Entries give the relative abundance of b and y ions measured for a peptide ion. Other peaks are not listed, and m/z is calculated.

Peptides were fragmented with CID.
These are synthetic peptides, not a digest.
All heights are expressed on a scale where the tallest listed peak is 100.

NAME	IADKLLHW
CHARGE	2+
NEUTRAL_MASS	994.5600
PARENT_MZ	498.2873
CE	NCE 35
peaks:
mz 185.128 intensity 27 "b2"
mz 205.097 intensity 37 "y1"
mz 300.155 intensity 14 "b3"
mz 342.156 intensity 49 "y2"
mz 348.713 intensity 12 "y5++"
mz 396.242 intensity 60 "b7++"
mz 406.227 intensity 59 "y6++"
mz 428.250 intensity 13 "b4"
mz 441.745 intensity 100 "y7++"
mz 455.240 intensity 25 "y3"
mz 541.334 intensity 17 "b5"
mz 568.324 intensity 35 "y4"
mz 654.419 intensity 40 "b6"
mz 696.419 intensity 21 "y5"
mz 791.477 intensity 100 "b7"
mz 811.446 intensity 75 "y6"
mz 882.483 intensity 28 "y7"
//

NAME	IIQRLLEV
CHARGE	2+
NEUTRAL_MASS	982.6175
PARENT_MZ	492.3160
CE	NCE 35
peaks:
mz 227.175 intensity 19 "b2"
mz 247.129 intensity 23 "y2"
mz 355.234 intensity 14 "b3"
mz 360.213 intensity 7 "y3"
mz 369.255 intensity 8 "b6++"
mz 379.232 intensity 6 "y6++"
mz 433.777 intensity 87 "b7++"
mz 435.774 intensity 8 "y7++"
mz 473.297 intensity 4 "y4"
mz 511.335 intensity 5 "b4"
mz 624.419 intensity 17 "b5"
mz 629.398 intensity 11 "y5"
mz 737.503 intensity 100 "b6"
mz 757.457 intensity 54 "y6"
mz 866.546 intensity 31 "b7"
mz 870.541 intensity 2 "y7"
//

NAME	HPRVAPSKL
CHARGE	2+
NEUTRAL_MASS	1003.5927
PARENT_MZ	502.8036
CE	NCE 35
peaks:
mz 235.119 intensity 7 "b2"
mz 260.197 intensity 4 "y2"
mz 281.166 intensity 6 "b5++"
mz 329.693 intensity 3 "b6++"
mz 373.209 intensity 4 "b7++"
mz 391.220 intensity 2 "b3"
mz 434.274 intensity 22 "y8++"
mz 437.256 intensity 100 "b8++"
mz 444.282 intensity 13 "y4"
mz 490.288 intensity 2 "b4"
mz 515.319 intensity 2 "y5"
mz 561.326 intensity 21 "b5"
mz 614.387 intensity 2 "y6"
mz 658.378 intensity 2 "b6"
mz 745.410 intensity 7 "b7"
mz 770.488 intensity 3 "y7"
mz 867.541 intensity 16 "y8"
//

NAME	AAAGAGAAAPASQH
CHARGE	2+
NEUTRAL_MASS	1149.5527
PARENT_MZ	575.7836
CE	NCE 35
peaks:
mz 271.140 intensity 5 "b4"
mz 342.177 intensity 15 "b5"
mz 371.167 intensity 6 "y3"
mz 399.199 intensity 10 "b6"
mz 442.204 intensity 7 "y4"
mz 469.228 intensity 7 "y11++"
mz 470.236 intensity 26 "b7"
mz 504.746 intensity 15 "y12++"
mz 539.257 intensity 100 "y5"
mz 540.265 intensity 20 "y13++"
mz 541.273 intensity 41 "b8"
mz 610.294 intensity 61 "y6"
mz 612.310 intensity 56 "b9"
mz 681.331 intensity 55 "y7"
mz 709.363 intensity 1 "b10"
mz 752.369 intensity 16 "y8"
mz 780.400 intensity 4 "b11"
mz 809.390 intensity 44 "y9"
mz 880.427 intensity 4 "y10"
mz 937.449 intensity 3 "y11"
mz 995.490 intensity 2 "b13"
//

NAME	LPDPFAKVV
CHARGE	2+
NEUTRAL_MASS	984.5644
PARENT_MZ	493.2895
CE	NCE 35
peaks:
mz 211.144 intensity 5 "b2"
mz 217.155 intensity 10 "y2"
mz 282.181 intensity 1 "y5++"
mz 326.171 intensity 23 "b3"
mz 330.708 intensity 5 "y6++"
mz 345.250 intensity 4 "y3"
mz 385.216 intensity 2 "b7++"
mz 388.221 intensity 12 "y7++"
mz 416.287 intensity 10 "y4"
mz 423.224 intensity 2 "b4"
mz 434.750 intensity 100 "b8++"
mz 436.747 intensity 59 "y8++"
mz 563.355 intensity 2 "y5"
mz 570.292 intensity 4 "b5"
mz 641.329 intensity 6 "b6"
mz 660.408 intensity 33 "y6"
mz 769.424 intensity 16 "b7"
mz 775.435 intensity 12 "y7"
mz 868.493 intensity 17 "b8"
mz 872.488 intensity 9 "y8"
//

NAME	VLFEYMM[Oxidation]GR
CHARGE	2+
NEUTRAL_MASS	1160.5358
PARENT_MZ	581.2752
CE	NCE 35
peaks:
mz 175.119 intensity 2 "y1"
mz 213.160 intensity 23 "b2"
mz 232.140 intensity 6 "y2"
mz 337.143 intensity 1 "y5++"
mz 360.228 intensity 10 "b3"
mz 379.176 intensity 12 "y3"
mz 475.199 intensity 100 "y7++"
mz 489.271 intensity 15 "b4"
mz 510.216 intensity 34 "y4"
mz 531.741 intensity 12 "y8++"
mz 652.334 intensity 12 "b5"
mz 673.280 intensity 57 "y5"
mz 783.375 intensity 6 "b6"
mz 802.322 intensity 38 "y6"
mz 930.410 intensity 5 "b7"
mz 949.391 intensity 91 "y7"
mz 987.431 intensity 1 "b8"
mz 1062.475 intensity 2 "y8"
//